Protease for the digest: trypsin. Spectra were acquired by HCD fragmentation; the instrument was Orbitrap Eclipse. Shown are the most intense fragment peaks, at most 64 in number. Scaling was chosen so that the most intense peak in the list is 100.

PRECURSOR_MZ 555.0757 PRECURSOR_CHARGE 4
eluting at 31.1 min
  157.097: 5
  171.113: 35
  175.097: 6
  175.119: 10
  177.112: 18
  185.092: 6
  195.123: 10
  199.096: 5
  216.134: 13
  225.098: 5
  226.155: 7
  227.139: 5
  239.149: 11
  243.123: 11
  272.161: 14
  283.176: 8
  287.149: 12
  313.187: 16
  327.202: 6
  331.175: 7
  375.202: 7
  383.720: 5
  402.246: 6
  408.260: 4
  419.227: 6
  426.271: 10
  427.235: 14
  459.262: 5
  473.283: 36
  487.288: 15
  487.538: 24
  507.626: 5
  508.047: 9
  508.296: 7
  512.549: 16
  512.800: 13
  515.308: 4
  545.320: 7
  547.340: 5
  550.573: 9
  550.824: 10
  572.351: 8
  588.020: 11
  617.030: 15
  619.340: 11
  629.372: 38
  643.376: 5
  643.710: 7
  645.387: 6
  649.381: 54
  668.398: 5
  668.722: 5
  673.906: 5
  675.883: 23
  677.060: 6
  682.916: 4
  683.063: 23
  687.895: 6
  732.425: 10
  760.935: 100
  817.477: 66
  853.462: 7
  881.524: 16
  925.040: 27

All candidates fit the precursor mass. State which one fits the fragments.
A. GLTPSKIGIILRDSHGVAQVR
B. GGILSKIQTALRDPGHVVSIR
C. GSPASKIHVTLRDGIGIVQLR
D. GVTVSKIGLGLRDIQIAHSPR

Option: A; peptide: GLTPSKIGIILRDSHGVAQVR. The number of matched b and y ions is 24 for A, 1 for B, 1 for C and 4 for D.

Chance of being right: 99%
Peak identities: {"157.097": "int GV", "171.113": "b2+", "175.119": "y1+", "185.092": "int PS", "216.134": "int SK", "225.098": "int SH", "272.161": "b3+", "313.187": "int PSK", "375.202": "y7-NH3++", "383.720": "y7++", "402.246": "y3+", "426.271": "int PSKI", "427.235": "y8++", "473.283": "y4+", "487.288": "y18++++", "487.538": "y18++++ M+1", "507.626": "y14+++", "512.549": "y19++++", "512.800": "y19++++ M+1", "545.320": "y15+++", "550.573": "precursor-H2O++++", "550.824": "precursor-NH3++++", "572.351": "y5+", "588.020": "y16+++", "617.030": "y17+++", "619.340": "y11++", "629.372": "y6+", "649.381": "y18+++", "673.906": "b13-H2O++", "675.883": "y12++", "682.916": "b13++", "683.063": "y19+++", "732.425": "y13++", "760.935": "y14++", "817.477": "y15++", "853.462": "y8+", "881.524": "y16++", "925.040": "y17++"}